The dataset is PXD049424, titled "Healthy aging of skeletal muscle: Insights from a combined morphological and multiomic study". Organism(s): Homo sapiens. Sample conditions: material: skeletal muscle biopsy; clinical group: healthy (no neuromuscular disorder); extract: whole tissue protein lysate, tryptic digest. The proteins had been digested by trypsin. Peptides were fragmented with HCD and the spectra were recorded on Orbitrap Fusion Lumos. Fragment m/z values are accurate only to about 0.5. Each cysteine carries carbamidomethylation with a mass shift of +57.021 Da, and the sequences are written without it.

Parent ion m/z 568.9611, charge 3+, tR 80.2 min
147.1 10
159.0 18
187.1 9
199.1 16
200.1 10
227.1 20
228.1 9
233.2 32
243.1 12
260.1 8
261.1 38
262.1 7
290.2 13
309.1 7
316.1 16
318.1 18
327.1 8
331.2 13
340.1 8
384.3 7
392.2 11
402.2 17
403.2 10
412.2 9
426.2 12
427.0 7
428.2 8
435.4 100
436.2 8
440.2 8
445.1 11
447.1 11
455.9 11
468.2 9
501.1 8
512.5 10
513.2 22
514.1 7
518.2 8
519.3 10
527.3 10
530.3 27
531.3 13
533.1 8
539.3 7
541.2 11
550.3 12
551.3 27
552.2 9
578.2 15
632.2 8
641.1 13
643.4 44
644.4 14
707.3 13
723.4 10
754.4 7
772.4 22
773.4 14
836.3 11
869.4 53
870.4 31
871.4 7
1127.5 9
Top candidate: LFMWEEPEIQAALK
Est. probability: 99%
Close rivals: none in contention
Mods: none; Calculated monoisotopic mass: 1703.8593 Da; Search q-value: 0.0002; Source protein: C->U-editing enzyme APOBEC-2 (APOBEC2, Q9Y235); Protein positions: 154-167
Peak labels: y1 +K at 147.1, y2 +L at 260.1, y3 +A at 331.2, y4 +A at 402.2, y5 +Q at 530.3, y6 +I at 643.4, y7 +E at 772.4, y8 +P at 869.4, y8++ at 435.4, y10 +EE at 1127.5, b2 +LF at 261.1, b3 +M at 392.2, b4 +W at 578.2, b5 +E at 707.3, b6 +E at 836.3, y4-H2O at 384.3, y5-NH3 at 513.2, y7-H2O at 754.4, y8-H2O++ at 426.2, a2 at 233.2, b2-H2O or y2-NH3 at 243.1, W immonium at 159.0, y5-NH3 isotope at 514.1, y6 isotope at 644.4, y7 isotope at 773.4, y8 isotope at 870.4